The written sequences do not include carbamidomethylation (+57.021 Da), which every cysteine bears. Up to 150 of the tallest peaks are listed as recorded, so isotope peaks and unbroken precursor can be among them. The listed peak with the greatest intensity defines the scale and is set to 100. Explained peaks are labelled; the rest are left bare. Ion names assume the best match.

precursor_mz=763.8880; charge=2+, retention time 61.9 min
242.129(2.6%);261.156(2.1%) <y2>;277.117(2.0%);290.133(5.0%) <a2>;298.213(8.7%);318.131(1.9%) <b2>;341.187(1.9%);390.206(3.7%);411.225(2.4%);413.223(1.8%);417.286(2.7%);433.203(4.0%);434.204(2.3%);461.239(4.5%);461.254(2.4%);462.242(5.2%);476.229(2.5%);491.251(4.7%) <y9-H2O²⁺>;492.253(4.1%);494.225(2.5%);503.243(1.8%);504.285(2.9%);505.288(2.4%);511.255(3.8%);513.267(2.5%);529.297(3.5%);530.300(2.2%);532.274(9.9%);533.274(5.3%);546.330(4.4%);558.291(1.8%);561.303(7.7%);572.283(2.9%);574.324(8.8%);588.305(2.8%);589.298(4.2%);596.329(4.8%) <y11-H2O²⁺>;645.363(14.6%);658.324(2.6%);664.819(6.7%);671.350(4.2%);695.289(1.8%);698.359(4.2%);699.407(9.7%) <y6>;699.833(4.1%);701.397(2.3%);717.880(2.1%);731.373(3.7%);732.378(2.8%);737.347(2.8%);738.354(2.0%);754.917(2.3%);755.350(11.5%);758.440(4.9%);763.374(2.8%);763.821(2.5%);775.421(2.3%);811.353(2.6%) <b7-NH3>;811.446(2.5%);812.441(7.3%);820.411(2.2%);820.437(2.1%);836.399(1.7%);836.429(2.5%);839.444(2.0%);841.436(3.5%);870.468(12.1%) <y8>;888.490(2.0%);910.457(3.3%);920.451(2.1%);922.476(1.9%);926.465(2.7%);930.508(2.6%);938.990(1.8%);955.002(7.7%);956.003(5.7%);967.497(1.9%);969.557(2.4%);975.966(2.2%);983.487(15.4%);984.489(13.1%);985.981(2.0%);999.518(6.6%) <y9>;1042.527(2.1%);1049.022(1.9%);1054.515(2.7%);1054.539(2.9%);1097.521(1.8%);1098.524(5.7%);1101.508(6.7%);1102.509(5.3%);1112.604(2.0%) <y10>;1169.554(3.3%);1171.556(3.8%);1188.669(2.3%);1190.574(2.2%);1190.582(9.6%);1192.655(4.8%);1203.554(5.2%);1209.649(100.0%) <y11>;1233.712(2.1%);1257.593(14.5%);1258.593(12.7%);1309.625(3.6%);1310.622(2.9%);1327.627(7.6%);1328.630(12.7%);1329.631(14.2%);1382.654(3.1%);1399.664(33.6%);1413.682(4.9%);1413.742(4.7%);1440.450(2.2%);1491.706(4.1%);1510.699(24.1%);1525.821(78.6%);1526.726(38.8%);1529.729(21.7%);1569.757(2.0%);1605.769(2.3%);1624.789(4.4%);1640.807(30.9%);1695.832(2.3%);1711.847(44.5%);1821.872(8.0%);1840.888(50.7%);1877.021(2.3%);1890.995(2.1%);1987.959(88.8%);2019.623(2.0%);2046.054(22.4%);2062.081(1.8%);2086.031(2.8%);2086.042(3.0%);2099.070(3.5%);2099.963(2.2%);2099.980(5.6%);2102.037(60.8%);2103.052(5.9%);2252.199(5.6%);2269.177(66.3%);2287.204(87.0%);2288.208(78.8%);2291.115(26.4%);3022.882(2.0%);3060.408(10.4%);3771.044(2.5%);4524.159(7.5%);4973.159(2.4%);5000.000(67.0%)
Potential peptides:
1. WMPLEGNPEVLNK (confidence 90%)
Formula: C69H107N17O20S; Calculated mass: 1525.7599 Da; Precursor mass error: +1.0 ppm; Matched intensity: 10%; Precursor neutral mass: 1525.761 Da; Stretches of unproven order: W1-M2, G6-N7, P8-L11, N12-K13
Likely co-fragmented peptide: LPAEFPFKPPEVR (2+), giving b4 411.225, b5 558.291, b8 930.508, y8 969.557

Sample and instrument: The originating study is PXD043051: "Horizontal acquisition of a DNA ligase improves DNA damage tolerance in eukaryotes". The material is from Adineta vaga. The protease here was trypsin. Measurements were performed with timsTOF Pro as the instrument.